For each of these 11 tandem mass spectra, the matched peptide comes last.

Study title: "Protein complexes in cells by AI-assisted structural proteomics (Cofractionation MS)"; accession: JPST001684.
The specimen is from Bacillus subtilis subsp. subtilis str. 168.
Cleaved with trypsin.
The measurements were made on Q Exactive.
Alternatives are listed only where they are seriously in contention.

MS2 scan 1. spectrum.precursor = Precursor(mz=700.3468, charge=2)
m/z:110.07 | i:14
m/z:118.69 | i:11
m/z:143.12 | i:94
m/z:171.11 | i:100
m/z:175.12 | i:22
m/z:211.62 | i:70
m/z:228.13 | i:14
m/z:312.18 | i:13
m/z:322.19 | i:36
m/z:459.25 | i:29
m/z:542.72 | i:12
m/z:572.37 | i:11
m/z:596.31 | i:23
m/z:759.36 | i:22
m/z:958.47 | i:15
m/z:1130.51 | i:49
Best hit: GIVPM[+15.9949]C[+71.0371]APM[+15.9949]HIK
Chance of being right: 90%
Precursor neutral mass: 1398.679 Da
Fragment ions: b2 at 171.11 | a2 at 143.12 | y9 at 1130.51 | b7 at 759.36 | immonium H at 110.07

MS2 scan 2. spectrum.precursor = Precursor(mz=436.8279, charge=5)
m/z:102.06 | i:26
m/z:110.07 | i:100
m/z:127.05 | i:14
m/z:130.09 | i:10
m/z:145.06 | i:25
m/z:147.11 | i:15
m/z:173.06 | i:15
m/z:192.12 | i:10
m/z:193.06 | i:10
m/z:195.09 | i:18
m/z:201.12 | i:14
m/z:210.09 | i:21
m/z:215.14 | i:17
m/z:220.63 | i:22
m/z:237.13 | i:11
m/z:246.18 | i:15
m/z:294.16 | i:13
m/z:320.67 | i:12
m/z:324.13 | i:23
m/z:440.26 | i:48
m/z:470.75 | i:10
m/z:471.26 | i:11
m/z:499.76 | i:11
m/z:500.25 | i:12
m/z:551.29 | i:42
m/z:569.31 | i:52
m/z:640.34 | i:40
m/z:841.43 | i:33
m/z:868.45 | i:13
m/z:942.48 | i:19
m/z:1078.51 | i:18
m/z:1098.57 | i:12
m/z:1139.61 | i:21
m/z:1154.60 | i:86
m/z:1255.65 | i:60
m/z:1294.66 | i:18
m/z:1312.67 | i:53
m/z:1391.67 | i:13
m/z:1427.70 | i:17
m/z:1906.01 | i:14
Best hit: DGTGVRDYIHVVDLAEGHVK
Chance of being right: 90%
PTMs: none | Molecular formula: C95H150N28O31 | Precursor neutral mass: 2179.103 Da | Order not fixed by the main ion series: D1-G2, T3-V12
Fragment ions: immonium H at 110.07 | b12 at 1312.67 | y5 at 569.31 | y4 at 440.26 | y5-H2O at 551.29 | y6 at 640.34 | immonium E at 102.06 | a2 at 145.06 | int EGH at 324.13 | y4++ at 220.63 | b12-H2O at 1294.66 | int GH at 195.09 | b13 at 1427.70 | y1 at 147.11 | y2 at 246.18 | b2 at 173.06 | y8 at 868.45 | int GHV at 294.16 | y6++ at 320.67 | int HV at 237.13 | y3++ at 192.12 | y1-NH3 at 130.09

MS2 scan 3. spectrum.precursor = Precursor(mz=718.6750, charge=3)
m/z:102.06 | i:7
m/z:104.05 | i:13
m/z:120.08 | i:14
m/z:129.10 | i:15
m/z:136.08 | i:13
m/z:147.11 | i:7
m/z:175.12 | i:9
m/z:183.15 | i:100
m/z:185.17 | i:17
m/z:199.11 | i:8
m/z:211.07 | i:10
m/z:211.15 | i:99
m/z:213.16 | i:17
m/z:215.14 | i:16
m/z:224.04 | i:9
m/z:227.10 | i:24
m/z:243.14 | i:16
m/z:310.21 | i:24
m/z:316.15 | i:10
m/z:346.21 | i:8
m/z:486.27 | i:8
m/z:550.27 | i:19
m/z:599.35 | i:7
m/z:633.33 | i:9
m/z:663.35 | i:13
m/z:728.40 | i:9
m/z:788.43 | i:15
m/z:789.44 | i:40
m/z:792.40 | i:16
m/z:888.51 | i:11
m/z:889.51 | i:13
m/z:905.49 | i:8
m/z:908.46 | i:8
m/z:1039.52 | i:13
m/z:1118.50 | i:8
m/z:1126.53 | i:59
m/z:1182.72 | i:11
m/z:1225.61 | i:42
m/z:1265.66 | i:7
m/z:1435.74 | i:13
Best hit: SDIFGKEPDEMLELIM[Oxidation]DR
Chance of being right: 90%
PTMs: oxidation on M16 | Molecular formula: C92H148N22O33S2 | Precursor neutral mass: 2153.003 Da | Order not fixed by the main ion series: S1-I3, F4-E10, I15-D17
Fragment ions: y4 at 550.27 | y6 at 792.40 | immonium F at 120.08 | y5 at 663.35 | immonium M at 104.05 | b3 at 316.15 | y6-CH4SO at 728.40 | y1 at 175.12 | y4-CH4SO at 486.27 | b10 at 1118.50 | y7 at 905.49 | immonium E at 102.06 | y5-CH4SO at 599.35

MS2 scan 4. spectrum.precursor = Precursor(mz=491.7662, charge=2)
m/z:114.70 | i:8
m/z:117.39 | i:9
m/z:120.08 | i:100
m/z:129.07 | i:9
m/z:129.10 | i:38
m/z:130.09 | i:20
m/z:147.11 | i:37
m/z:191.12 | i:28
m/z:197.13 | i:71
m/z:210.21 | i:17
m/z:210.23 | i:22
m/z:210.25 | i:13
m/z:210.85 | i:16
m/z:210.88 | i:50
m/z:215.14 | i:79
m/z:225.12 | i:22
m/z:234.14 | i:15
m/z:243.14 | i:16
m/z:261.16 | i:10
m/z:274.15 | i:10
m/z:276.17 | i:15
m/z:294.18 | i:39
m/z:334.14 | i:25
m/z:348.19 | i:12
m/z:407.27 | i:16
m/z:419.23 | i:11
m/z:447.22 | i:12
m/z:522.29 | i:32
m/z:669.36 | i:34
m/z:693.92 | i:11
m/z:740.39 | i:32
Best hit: ELAFDIFK
Chance of being right: 99%
PTMs: none | Molecular formula: C48H71N9O13 | Precursor neutral mass: 981.518 Da | Order not fixed by the main ion series: E1-L2
Fragment ions: immonium F at 120.08 | a2 at 215.14 | y2 at 294.18 | y1-H2O at 129.10 | y1 at 147.11 | y5 at 669.36 | y4 at 522.29 | y6 at 740.39 | int AFD at 334.14 | b2-H2O at 225.12 | y1-NH3 at 130.09 | b2 at 243.14 | y3 at 407.27 | y2-H2O at 276.17 | int LAFD at 447.22 | int IF at 261.16

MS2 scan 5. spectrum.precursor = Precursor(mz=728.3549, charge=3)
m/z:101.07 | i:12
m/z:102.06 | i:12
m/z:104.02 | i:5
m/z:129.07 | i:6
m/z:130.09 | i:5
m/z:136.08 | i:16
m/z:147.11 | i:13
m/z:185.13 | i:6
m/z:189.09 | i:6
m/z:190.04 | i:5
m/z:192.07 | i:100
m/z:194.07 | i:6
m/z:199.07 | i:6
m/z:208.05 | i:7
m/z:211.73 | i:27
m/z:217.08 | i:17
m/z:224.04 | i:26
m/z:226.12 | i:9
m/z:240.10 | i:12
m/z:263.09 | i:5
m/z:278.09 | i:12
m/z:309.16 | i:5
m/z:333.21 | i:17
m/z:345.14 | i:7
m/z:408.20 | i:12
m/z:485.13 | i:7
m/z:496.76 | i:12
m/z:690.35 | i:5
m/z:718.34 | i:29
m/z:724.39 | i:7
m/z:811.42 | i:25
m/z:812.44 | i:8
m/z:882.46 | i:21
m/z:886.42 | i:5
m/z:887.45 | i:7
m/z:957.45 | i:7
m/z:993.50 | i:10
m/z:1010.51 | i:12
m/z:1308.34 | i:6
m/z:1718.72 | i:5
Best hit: LPQTDYPAASEQASDYISVK
Chance of being right: 90%
PTMs: none | Molecular formula: C96H147N23O35 | Precursor neutral mass: 2182.043 Da | Order not fixed by the main ion series: L1-Y6, P7-A8, A9-E11, D15-I17, S18-V19
Fragment ions: b6 at 718.34 | y7 at 811.42 | y8 at 882.46 | y3 at 333.21 | immonium Y at 136.08 | y1 at 147.11 | y9 at 1010.51 | immonium E at 102.06 | immonium Q at 101.07 | y9-H2O++ at 496.76 | y9-NH3 at 993.50 | y6 at 724.39 | int QTD at 345.14 | b8 at 886.42 | a6 at 690.35 | y1-NH3 at 130.09

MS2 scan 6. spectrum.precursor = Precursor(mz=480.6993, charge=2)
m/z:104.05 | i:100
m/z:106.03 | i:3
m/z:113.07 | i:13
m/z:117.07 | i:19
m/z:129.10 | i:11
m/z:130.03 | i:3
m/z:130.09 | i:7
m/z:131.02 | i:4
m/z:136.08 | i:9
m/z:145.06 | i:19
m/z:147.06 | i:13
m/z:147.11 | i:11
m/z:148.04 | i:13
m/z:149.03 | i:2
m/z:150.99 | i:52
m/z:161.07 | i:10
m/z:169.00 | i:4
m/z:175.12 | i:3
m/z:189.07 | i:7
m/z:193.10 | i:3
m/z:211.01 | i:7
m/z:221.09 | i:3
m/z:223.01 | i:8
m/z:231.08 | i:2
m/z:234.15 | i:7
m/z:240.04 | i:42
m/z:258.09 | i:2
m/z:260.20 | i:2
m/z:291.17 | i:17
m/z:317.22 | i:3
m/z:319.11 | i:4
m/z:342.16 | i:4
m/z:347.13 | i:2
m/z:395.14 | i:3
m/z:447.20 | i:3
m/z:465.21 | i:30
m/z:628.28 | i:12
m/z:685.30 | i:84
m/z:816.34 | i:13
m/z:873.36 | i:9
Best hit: SGMGYC[+71.0371]GSK
Chance of being right: 90%
Precursor neutral mass: 959.384 Da
Fragment ions: immonium M at 104.05 | y6 at 685.30 | y4 at 465.21 | b2 at 145.06 | a2 at 117.07 | y3 at 291.17 | y7 at 816.34 | y5 at 628.28 | y1 at 147.11 | y1-H2O at 129.10 | int GM-CO at 161.07 | immonium Y at 136.08 | y8 at 873.36 | int GM at 189.07 | y1-NH3 at 130.09 | y2 at 234.15 | int C[+71.0371]GS at 319.11 | int GY-CO at 193.10 | int GYC[+71.0371] at 395.14 | int GY at 221.09 | y4-H2O at 447.20 | b3-H2O at 258.09

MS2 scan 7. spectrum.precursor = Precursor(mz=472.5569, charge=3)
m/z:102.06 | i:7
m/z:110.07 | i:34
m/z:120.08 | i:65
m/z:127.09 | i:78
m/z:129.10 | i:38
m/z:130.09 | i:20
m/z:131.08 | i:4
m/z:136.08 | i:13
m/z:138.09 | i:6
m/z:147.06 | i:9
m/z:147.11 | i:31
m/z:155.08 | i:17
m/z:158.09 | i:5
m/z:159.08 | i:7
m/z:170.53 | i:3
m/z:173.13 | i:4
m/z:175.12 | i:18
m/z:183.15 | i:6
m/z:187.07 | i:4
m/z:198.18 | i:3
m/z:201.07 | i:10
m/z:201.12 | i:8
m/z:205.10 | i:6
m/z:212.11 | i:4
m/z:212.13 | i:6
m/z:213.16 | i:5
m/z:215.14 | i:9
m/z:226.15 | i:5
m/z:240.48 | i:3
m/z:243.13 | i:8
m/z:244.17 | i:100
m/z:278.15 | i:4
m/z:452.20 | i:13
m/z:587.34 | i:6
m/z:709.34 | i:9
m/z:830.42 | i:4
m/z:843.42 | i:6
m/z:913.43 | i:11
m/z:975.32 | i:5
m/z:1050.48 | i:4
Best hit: GPPNHGFGSIC[+71.0371]MK
Chance of being right: 90%
Precursor neutral mass: 1414.649 Da
Fragment ions: a2 at 127.09 | immonium F at 120.08 | y1-H2O at 129.10 | immonium H at 110.07 | y1 at 147.11 | y1-NH3 at 130.09 | b2 at 155.08 | y3 at 452.20 | y8 at 913.43 | y6 at 709.34 | int SI at 201.12 | int GF at 205.10 | y2 at 278.15 | int SI-CO at 173.13 | y9 at 1050.48

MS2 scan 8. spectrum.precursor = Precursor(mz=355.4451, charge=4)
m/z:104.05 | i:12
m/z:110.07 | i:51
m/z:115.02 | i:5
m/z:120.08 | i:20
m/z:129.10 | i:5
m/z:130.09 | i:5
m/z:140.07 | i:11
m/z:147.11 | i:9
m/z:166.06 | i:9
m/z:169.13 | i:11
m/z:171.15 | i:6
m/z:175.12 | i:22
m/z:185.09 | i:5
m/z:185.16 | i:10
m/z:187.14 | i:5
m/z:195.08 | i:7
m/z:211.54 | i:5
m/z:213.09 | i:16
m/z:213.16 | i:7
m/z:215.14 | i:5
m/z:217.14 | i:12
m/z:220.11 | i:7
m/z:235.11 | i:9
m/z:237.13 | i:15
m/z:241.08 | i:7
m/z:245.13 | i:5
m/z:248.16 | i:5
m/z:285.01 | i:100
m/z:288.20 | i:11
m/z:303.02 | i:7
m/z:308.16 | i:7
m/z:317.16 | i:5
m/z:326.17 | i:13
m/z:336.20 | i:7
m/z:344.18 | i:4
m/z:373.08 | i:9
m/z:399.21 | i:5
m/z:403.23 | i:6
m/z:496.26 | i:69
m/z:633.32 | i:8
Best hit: ETLMLVVHPSHR
Chance of being right: 90%
PTMs: none | Molecular formula: C62H103N19O17S | Precursor neutral mass: 1417.751 Da | Order not fixed by the main ion series: E1-L3, M4-V7, S10-H11
Fragment ions: y4 at 496.26 | immonium H at 110.07 | y1 at 175.12 | b2-H2O at 213.09 | b3-H2O at 326.17 | immonium M at 104.05 | y5 at 633.32 | int VVH at 336.20 | y5-H2O++ at 308.16 | y3 at 399.21 | y5++ at 317.16 | b3 at 344.18

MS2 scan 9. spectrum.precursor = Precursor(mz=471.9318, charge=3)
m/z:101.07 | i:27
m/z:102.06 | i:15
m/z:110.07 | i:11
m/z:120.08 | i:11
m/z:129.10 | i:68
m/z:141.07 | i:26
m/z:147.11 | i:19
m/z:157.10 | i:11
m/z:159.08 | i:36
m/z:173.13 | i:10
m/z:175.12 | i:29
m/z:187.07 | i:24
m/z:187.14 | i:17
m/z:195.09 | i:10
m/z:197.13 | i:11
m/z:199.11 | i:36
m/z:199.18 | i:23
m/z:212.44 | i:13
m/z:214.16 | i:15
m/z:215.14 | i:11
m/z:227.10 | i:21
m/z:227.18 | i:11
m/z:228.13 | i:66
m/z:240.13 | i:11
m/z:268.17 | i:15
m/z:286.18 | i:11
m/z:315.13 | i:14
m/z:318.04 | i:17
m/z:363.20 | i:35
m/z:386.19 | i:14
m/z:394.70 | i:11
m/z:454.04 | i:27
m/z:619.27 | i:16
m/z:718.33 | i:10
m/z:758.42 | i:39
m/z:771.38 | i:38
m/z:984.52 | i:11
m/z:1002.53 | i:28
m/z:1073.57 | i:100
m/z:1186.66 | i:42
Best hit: GGLIATLPGRDTSR
Chance of being right: 90%
PTMs: none | Molecular formula: C59H104N20O20 | Precursor neutral mass: 1412.774 Da | Order not fixed by the main ion series: G1-L3, T6-L7, P8-D11, T12-S13
Fragment ions: y10 at 1073.57 | b3 at 228.13 | y11 at 1186.66 | y7-NH3 at 771.38 | y3 at 363.20 | y1 at 175.12 | y9 at 1002.53 | int LPG at 268.17 | y7-NH3++ at 386.19 | y9-H2O at 984.52 | y7++ at 394.70 | int IAT at 286.18

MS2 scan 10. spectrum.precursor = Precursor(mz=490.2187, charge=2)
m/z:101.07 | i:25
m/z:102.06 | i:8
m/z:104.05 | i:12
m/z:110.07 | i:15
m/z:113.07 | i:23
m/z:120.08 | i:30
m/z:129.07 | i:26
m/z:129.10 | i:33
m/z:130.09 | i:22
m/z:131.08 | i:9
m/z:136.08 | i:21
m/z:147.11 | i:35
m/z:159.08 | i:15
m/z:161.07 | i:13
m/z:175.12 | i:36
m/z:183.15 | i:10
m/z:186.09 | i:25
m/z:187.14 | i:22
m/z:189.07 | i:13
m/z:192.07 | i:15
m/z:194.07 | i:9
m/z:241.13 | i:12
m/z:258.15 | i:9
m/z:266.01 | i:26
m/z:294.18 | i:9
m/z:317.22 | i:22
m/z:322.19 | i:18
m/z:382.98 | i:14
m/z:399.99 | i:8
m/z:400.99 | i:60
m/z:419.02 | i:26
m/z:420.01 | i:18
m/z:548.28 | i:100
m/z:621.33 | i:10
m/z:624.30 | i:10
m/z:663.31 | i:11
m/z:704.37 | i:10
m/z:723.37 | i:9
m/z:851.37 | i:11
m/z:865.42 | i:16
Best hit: GAGMDPEFR
Chance of being right: 99%
PTMs: none | Molecular formula: C41H62N12O14S | Precursor neutral mass: 978.423 Da | Order not fixed by the main ion series: G1-A2, P6-E7
Fragment ions: y4 at 548.28 | y1 at 175.12 | immonium F at 120.08 | b2 at 129.07 | b3 at 186.09 | a2 at 101.07 | y2 at 322.19 | immonium M at 104.05 | y5 at 663.31 | y7 at 851.37 | immonium E at 102.06

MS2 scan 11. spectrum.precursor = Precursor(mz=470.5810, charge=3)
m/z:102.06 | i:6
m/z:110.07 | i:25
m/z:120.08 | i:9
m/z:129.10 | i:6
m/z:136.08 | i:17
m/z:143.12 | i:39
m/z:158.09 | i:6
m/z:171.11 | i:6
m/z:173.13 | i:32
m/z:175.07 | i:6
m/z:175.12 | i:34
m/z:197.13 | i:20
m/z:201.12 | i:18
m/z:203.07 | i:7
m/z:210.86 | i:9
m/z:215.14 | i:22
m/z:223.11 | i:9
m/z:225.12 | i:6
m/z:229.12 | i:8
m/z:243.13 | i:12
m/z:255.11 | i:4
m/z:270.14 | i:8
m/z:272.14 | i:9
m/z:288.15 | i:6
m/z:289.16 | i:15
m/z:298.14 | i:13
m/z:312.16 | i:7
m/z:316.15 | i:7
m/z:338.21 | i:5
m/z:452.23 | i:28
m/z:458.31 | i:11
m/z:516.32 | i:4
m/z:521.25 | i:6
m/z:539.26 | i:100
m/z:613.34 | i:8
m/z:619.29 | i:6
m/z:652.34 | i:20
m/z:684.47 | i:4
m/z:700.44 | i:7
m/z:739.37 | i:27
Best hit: ELIDSLSLSYNR
Chance of being right: 99%
PTMs: none | Molecular formula: C61H100N16O22 | Precursor neutral mass: 1408.721 Da | Order not fixed by the main ion series: E1-L2, I3-L6
Fragment ions: y4 at 539.26 | y1 at 175.12 | int SL-CO at 173.13 | y3 at 452.23 | y6 at 739.37 | a2 at 215.14 | y5 at 652.34 | int SL at 201.12 | immonium Y at 136.08 | y2 at 289.16 | int IDS-H2O at 298.14 | b2 at 243.13 | y2-NH3 at 272.14 | int ID at 229.12 | int SLS-H2O at 270.14 | int IDS at 316.15 | int DS at 203.07 | y1-NH3 at 158.09 | int SLS at 288.15 | y4-H2O at 521.25 | a1 at 102.06 | int DS-CO at 175.07 | b2-H2O at 225.12 | b3-H2O at 338.21